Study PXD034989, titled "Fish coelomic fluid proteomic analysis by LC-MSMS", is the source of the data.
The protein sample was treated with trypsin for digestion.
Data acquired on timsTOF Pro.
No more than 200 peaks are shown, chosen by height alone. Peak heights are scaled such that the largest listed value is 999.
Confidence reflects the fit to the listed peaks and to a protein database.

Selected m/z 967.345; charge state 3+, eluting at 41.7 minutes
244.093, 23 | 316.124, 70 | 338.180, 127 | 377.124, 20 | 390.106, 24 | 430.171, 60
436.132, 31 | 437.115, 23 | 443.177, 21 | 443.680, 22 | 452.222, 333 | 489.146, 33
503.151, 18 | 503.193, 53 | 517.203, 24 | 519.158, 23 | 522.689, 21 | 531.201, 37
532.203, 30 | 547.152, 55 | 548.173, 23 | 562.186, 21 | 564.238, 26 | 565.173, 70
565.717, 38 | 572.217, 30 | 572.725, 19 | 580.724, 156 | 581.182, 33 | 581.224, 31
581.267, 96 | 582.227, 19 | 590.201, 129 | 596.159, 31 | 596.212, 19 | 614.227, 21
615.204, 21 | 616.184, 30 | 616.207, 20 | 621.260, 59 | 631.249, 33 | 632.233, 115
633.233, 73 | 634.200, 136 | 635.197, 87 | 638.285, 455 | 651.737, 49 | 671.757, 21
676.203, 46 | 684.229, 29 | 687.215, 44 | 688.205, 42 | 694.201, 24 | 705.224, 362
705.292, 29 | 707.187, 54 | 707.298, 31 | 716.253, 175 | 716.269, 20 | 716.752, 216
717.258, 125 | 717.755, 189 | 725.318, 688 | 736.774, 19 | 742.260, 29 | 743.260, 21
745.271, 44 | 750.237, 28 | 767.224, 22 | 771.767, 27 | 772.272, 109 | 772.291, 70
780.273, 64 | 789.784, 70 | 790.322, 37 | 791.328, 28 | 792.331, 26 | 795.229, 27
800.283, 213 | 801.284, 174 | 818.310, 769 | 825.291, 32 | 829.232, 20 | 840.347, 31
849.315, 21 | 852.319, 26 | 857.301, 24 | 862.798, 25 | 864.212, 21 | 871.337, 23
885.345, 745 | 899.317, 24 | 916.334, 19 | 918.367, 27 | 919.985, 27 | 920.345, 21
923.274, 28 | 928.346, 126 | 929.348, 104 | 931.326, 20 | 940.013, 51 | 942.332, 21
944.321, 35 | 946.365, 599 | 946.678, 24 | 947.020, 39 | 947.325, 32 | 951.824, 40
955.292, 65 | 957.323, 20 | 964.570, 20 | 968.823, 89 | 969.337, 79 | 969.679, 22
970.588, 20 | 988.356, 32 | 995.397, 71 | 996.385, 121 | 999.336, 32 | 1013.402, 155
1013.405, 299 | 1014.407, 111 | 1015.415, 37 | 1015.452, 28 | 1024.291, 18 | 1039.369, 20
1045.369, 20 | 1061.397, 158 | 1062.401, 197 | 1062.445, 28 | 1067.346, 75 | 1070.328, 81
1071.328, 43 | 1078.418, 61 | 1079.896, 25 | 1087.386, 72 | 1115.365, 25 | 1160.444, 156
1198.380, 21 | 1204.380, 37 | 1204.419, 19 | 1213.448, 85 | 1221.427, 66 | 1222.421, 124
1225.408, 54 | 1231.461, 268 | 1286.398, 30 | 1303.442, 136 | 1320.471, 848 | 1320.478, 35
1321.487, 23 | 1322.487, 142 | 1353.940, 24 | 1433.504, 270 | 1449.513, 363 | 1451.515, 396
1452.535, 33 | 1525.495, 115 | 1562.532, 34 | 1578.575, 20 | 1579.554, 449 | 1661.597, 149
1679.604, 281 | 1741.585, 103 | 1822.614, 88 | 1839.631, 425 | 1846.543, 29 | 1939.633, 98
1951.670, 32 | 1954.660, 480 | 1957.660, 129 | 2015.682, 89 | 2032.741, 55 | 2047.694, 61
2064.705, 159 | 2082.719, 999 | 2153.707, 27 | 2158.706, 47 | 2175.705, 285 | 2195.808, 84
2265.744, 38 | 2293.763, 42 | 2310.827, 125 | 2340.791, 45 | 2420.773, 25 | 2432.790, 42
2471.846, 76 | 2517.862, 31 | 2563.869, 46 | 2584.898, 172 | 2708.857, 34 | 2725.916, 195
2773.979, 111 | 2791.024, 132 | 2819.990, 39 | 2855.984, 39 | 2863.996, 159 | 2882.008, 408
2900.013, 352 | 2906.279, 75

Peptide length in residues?
Residues: 22.

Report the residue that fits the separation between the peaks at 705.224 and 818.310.
The gap amounts to 113.086; the matching residue is leucine or isoleucine (L/I) at residue mass 113.084.

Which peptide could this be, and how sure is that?
WENC[+57.0215]DIQDC[+57.0215]TEEC[+57.0215]M[+15.9949]QC[+57.0215]SGENYR (confidence 99%)

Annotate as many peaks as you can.
2082.719 (y16), 818.310 (b6), 885.345 (y7), 725.318 (y6), 946.365 (b7), 1954.660 (y15), 638.285 (y5), 1839.631 (y14), 1451.515 (b11), 1449.513 (y11), 705.224 (b5), 2900.013 (parent), 452.222 (y3), 1013.405 (y8), 2175.705 (b16), 1679.604 (y13), 1433.504 (b11-18), 716.752 (y11-17^2), 1062.401 (b8 13C), 2725.916 (b21), 717.755 (y11-17^2 13C2), 716.253 (y11-18^2), 2584.898 (y20), 2064.705 (y16-18), 1061.397 (b8), 1160.444 (y9), 580.724 (y9^2), 1661.597 (y13-18), 1322.487 (b10), 1303.442 (y10-17), 590.201 (b4), 338.180 (y2), 717.258 (y11-17^2 13C), 2310.827 (y18), 996.385 (y8-17), 1014.407 (y8 13C), 581.267 (y4), 2015.682 (b15), 1822.614 (y14-17), 2195.808 (y17), 995.397 (y8-18), 789.784 (y12^2), 316.124 (b2), 565.173 (int. EC[+57.0215]M[+15.9949]Q), 1221.427 (b9), 430.171 (b3), 621.260 (y5-17), 503.193 (int. NC[+57.0215]DI), 651.737 (y10-18^2), 2158.706 (b16-17), 687.215 (b5-18), 688.205 (b5-17), 1015.415 (y8 13C2), 1320.478 (y10), 1562.532 (b12-18), 2708.857 (b21-17), 1951.670 (b15-64), 436.132 (int. C[+57.0215]M[+15.9949]Q), 581.224 (y9^2 13C), 596.159 (int. C[+57.0215]M[+15.9949]QC[+57.0215]), 572.217 (y9-17^2), 564.238 (y4-17), 390.106 (int. NC[+57.0215]D), 517.203 (int. C[+57.0215]DIQ), 244.093 (int. EN), 437.115 (int. EC[+57.0215]M[+15.9949]), 1321.487 (y10 13C), 443.680 (y7^2 13C), 443.177 (y7^2)

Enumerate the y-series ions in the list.
y2, y3, y4, y5, y6, y7, y8, y9, y10, y11, y12, y13, y14, y15, y16, y17, y18 and y20.

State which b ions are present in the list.
b2, b3, b4, b5, b6, b7, b8, b9, b10, b11, b15, b16 and b21.